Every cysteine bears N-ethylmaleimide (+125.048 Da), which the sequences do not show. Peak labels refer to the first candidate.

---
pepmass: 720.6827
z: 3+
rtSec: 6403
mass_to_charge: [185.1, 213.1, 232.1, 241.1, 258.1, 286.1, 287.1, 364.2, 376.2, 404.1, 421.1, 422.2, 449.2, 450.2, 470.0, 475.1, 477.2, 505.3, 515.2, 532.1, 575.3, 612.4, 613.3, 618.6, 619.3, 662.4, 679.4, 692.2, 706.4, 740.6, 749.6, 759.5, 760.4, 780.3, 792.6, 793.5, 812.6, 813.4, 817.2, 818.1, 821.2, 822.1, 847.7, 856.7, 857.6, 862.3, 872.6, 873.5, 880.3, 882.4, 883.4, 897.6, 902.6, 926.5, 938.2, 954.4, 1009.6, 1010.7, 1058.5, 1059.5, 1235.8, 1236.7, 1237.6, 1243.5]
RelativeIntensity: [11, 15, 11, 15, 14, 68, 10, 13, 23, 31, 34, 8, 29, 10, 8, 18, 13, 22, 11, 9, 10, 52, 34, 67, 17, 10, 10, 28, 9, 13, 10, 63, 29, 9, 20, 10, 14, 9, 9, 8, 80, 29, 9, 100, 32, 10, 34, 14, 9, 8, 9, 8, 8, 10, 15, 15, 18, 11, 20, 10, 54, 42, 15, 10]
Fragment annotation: 232.1: y2 +GR | 515.2: y5 +ALV | 612.4: y6 +P | 759.5: y7 +F | 872.6: y8 +I | 1009.6: y9 +H | 505.3: y9^2 | 1235.8: y11 +PE | 618.6: y11^2 | 792.6: y14^2 +SNF | 821.2: y15^2 +G | 856.7: y16^2 +A | 938.2: y17^2 +Y | 286.1: b2 +CG | 449.2: b3 +Y | 258.1: a2 | 421.1: a3 | 450.2: b3+i | 760.4: y7+i | 873.5: y8+i | 1010.7: y9+i | 1236.7: y11+i
Ranked matches: {"CGYAGSNFPEHIFPALVGR": "99%"}
Chemical formula: C99H142N26O27S; Calculated monoisotopic mass: 2159.0258 Da; Error: +0.2 ppm; Intensity explained: 58%; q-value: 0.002; Precursor neutral mass: 2159.026 Da; Order not shown by the fragments: C1-G2, S6-F8, P9-E10, A15-V17, G18-R19

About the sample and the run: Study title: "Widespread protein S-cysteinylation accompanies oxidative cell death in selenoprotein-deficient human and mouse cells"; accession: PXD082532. Species in the dataset: Homo sapiens and Mus musculus. Experimental condition: extract: in-gel tryptic digest. The digest was prepared with trypsin. The instrument in this experiment was Orbitrap Fusion Lumos; ions were fragmented by HCD. Low-resolution MS/MS; allow 0.5 m/z on fragment masses.